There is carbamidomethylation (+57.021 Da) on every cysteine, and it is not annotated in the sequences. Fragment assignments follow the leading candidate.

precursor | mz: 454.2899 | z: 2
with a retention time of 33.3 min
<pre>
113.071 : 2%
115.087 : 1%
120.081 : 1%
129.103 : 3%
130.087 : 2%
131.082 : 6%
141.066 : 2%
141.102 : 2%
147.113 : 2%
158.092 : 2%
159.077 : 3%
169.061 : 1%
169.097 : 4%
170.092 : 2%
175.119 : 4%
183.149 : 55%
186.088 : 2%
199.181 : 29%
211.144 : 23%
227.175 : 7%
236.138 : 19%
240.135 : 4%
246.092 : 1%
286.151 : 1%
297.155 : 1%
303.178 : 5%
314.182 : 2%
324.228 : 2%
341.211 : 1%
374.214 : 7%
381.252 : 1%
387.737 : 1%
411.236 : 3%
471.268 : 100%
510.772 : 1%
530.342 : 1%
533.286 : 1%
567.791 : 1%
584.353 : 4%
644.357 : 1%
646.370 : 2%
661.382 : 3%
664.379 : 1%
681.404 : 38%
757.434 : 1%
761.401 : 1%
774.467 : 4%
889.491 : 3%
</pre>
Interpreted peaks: {"y1 +R": 175.119, "y3 +AG": 303.178, "y4 +A": 374.214, "y5 +P": 471.268, "y5^2": 236.138, "y6 +L": 584.353, "y7 +P": 681.404, "b2 +LL": 227.175, "b3 +P": 324.228, "y1-17": 158.092, "y3-17": 286.151, "y7-17": 664.379, "a2": 199.181, "int. PA-28": 141.102, "int. PA": 169.097, "int. LP-28": 183.149, "int. LP": 211.144, "int. PAA": 240.135, "int. PAAG": 297.155}
Hits:
* LLPLPAAGR (confident, 99%)
Mods: none
Chemical formula: C42H74N12O10
Monoisotopic mass: 906.5651 Da
Bond coverage: 6 of 8
Source protein: Cytosol aminopeptidase (LAP3, P28838)
Order not shown by the fragments: A7-G8

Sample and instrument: Taxon: Homo sapiens. The method of fragmentation was HCD.